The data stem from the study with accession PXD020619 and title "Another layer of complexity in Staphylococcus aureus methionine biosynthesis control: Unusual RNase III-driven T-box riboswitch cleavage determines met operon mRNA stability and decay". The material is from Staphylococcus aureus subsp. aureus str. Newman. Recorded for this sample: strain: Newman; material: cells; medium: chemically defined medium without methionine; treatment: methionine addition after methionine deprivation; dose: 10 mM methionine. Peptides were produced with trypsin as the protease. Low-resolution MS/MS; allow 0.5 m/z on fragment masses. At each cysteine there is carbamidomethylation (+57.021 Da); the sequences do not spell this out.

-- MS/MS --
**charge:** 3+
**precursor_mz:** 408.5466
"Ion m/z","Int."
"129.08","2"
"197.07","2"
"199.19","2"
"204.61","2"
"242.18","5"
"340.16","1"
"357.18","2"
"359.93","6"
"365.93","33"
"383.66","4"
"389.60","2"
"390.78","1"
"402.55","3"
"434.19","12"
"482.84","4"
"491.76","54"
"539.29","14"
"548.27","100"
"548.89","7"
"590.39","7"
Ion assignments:
m/z 129.08: b2
m/z 242.18: b3
m/z 357.18: b4
m/z 365.93: y10³⁺
m/z 389.60: y11³⁺
m/z 402.55: parent-H2O³⁺
m/z 434.19: y8²⁺
m/z 482.84: y9-H2O²⁺
m/z 491.76: y9²⁺
m/z 539.29: y10-H2O²⁺
m/z 548.27: y10²⁺
First choice: GALDTSGVDGR(+10)R(+10)
Est. probability: 99%
Modifications: a heavy SILAC label on R11 and a heavy SILAC label on R12 | Error: +0.9 ppm | Cleavages seen: 4 of 11 | Protein match: Small ribosomal subunit protein uS12 (rpsL, A6QEJ7) | Measured neutral mass: 1222.618 Da | Residues whose order the peaks leave open: T5-R12